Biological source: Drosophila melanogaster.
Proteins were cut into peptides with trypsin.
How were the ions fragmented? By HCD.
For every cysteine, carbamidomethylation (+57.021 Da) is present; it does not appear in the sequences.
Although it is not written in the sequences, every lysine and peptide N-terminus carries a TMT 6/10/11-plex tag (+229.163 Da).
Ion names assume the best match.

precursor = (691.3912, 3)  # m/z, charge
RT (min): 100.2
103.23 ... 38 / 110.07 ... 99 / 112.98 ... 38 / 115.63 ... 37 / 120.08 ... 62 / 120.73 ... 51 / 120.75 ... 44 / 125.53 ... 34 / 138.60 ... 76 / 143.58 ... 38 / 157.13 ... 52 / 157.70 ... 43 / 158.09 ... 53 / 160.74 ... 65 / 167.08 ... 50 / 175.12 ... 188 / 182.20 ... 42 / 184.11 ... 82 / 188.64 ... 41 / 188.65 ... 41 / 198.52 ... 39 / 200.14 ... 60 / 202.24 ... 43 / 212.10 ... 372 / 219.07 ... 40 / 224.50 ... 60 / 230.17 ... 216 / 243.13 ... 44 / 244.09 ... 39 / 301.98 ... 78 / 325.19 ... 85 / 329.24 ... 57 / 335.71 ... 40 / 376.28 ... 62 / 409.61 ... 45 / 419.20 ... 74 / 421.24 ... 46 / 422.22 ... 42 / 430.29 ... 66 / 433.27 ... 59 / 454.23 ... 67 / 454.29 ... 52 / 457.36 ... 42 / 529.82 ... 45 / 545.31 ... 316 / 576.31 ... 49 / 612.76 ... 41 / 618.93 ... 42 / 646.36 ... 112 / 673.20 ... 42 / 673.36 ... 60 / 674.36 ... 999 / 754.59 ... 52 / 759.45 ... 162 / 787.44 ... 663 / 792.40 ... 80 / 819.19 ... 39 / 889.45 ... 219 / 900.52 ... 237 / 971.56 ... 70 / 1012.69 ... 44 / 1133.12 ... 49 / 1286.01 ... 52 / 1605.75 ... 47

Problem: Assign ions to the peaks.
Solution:
| m/z | ion |
|---|---|
| 175.12 | y1 |
| 792.40 | y6 |
| 889.45 | y7 |
| 329.24 | b1 |
| 430.29 | b2 |
| 545.31 | b3 |
| 674.36 | b4 |
| 787.44 | b5 |
| 900.52 | b6 |
| 971.56 | b7 |
| 158.09 | y1-NH3 |
| 419.20 | y3-NH3 |
| 646.36 | a4 |
| 759.45 | a5 |
| 184.11 | internal-PN-CO |
| 212.10 | internal-PN |
| 243.13 | internal-EI |
| 244.09 | internal-EN |
| 325.19 | internal-PNI |
| 454.23 | internal-PNIE |
| 120.08 | imm F |
| 230.17 | cleaved tag |

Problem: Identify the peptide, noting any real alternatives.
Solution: VTDEILALVPNIENFR
Probability: 0.99
Next best: none in contention